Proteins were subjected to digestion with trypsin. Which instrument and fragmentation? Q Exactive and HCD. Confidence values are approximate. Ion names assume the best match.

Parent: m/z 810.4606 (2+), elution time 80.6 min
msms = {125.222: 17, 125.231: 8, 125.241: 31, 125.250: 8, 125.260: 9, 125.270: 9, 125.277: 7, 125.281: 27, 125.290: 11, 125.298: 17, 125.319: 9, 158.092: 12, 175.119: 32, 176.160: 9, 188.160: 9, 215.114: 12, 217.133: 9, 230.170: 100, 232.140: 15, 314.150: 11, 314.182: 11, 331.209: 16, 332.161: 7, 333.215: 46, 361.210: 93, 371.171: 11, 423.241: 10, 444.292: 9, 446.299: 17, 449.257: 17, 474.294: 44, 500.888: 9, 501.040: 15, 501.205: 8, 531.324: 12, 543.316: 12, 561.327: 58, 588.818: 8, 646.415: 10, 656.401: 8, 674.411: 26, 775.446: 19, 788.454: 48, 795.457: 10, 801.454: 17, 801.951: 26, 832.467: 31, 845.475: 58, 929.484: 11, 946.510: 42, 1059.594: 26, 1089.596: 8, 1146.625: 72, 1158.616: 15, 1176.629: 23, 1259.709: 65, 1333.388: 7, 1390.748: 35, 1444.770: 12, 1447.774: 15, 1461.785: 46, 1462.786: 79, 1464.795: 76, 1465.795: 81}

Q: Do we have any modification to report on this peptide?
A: Yes, this peptide carries a TMT 6/10/11-plex tag on the N-terminus.

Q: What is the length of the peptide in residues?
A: It has 13 residues.

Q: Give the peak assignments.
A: 175.119 [y1], 232.140 [y2], 331.209 [y3], 444.292 [y4], 531.324 [y5], 775.446 [y7], 832.467 [y8], 946.510 [y9], 1059.594 [y10], 1146.625 [y11], 1259.709 [y12], 361.210 [b1], 474.294 [b2], 561.327 [b3], 674.411 [b4], 788.454 [b5], 845.475 [b6], 1089.596 [b8], 1176.629 [b9], 158.092 [y1-NH3], 215.114 [y2-NH3], 314.182 [y3-NH3], 929.484 [y9-NH3], 543.316 [b3-H2O], 656.401 [b4-H2O], 1158.616 [b9-H2O], 333.215 [a1], 446.299 [a2], 646.415 [a4], 801.454 [precursor-H2O^2], 801.951 [precursor-NH3^2], 314.150 [int. PFS-H2O], 332.161 [int. PFS], 230.170 [intact tag]

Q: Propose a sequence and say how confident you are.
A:
  (tmt)-MLSLNGPFSIVGR, very strong, 99%

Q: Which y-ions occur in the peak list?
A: y1, y2, y3, y4, y5, y7, y8, y9, y10, y11 and y12.